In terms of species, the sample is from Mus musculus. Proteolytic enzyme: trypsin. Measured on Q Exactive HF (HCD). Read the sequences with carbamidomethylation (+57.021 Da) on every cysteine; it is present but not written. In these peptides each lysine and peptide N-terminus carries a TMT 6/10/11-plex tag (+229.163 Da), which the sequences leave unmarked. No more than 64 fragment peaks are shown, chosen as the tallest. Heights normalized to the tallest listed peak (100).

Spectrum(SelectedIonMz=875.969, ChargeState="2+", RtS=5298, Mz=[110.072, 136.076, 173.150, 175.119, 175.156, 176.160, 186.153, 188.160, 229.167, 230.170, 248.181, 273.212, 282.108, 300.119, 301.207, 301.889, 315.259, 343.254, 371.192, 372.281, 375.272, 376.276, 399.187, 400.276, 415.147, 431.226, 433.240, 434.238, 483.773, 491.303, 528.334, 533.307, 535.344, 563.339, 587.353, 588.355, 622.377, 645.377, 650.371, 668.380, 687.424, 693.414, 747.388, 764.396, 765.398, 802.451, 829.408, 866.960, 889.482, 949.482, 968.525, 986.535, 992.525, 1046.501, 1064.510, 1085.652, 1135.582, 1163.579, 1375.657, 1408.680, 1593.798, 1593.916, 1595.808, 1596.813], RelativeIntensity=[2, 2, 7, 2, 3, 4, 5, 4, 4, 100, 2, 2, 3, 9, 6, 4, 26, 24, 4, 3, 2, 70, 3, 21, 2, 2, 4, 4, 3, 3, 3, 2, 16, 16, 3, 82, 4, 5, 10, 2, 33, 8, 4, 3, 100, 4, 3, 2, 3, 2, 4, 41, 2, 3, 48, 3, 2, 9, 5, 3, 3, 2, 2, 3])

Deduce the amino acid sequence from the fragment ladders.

For precursor m/z 875.969 and charge 2+: neutral mass 1749.923 Da.

The y series is read from the C-terminus and starts from water plus a proton (19.018):
y1 376.276: +357.258 = K(+229.16)
y2 491.303: +115.027 = D
y3 588.355: +97.052 = P
y4 687.424: +99.069 = V
y5 802.451: +115.027 = D
y6 889.482: +87.031 = S
y7 986.535: +97.053 = P
y(n) 1408.680: +422.145 = a gap of unknown composition
Remaining mass between the last y ion and MH+: 342.25 = L/I with the terminal +229.16

Start at 1.007 (a proton) and follow the b series from the N-terminus:
b1 343.254: +342.247 = L/I with the terminal +229.16
b2 400.276: +57.022 = G
b3 563.339: +163.063 = Y
b4 650.371: +87.032 = S
b5 765.398: +115.027 = D
b7 949.482: +184.084 = a mass that would fit P + S
b8 1064.510: +115.028 = D
b9 1163.579: +99.069 = V
b11 1375.657: +212.078 = a mass that would fit D + P
What is left from the last b ion to MH+ less water: 357.26 = K(+229.16)

It matches IGYSDPSDVPDK, which is 1749.919 Da by calculation. The steps do not tell L from I, so the letters chosen there are not shown by the ladders.

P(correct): 0.99
Identified fragments: 376.276 = y1+, 491.303 = y2+, 588.355 = y3+, 687.424 = y4+, 802.451 = y5+, 889.482 = y6+, 986.535 = y7+, 1408.680 = y11+, 343.254 = b1+, 400.276 = b2+, 563.339 = b3+, 650.371 = b4+, 765.398 = b5+, 949.482 = b7+, 1064.510 = b8+, 1163.579 = b9+, 1375.657 = b11+, 968.525 = y7-H2O+, 747.388 = b5-H2O+, 1046.501 = b8-H2O+, 315.259 = a1+, 372.281 = a2+, 535.344 = a3+, 622.377 = a4+, 1135.582 = a9+, 866.960 = precursor-H2O++, 282.108 = SDP-H2O internal, 300.119 = SDP internal, 399.187 = PSDV internal, 415.147 = DPSD internal, 136.076 = imm(Y), 230.170 = tag ion